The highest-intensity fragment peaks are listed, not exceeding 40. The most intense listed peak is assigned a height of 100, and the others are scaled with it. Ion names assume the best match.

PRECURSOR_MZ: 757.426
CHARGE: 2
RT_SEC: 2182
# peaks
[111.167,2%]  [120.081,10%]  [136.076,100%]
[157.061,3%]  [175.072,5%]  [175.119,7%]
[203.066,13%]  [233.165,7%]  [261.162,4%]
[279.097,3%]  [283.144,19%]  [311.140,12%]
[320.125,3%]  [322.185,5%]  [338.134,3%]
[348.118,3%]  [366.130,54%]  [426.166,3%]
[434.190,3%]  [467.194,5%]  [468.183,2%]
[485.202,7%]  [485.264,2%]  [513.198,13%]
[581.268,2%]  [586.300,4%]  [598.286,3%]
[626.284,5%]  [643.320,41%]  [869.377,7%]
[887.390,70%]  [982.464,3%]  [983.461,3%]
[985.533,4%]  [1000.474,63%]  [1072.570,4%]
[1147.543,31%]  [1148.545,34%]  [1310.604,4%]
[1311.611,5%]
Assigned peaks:
y10 1072.57
Call: ILNTEDVAVIIDAK, tentative, 60%
Apparently also in the isolation window: SDYFLEDGTYFR/2 at m/z 756.84, with y1 175.12, b2 203.07, y2 322.19, b3 366.13, b4 513.20, y4 586.30, b5 626.28, y5 643.32, y7 887.39, y8 1000.47, y9 1147.54, y10 1310.60

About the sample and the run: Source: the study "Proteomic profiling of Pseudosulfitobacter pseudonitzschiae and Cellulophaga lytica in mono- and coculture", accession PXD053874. The study's record names Cellulophaga lytica and Pseudosulfitobacter pseudonitzschiae. Conditions of this sample: material: cells from agar colonies; medium: RMAR agar (1.2% agar). enzyme=trypsin. Fragment spectra were generated by HCD and measured on Orbitrap Exploris 480.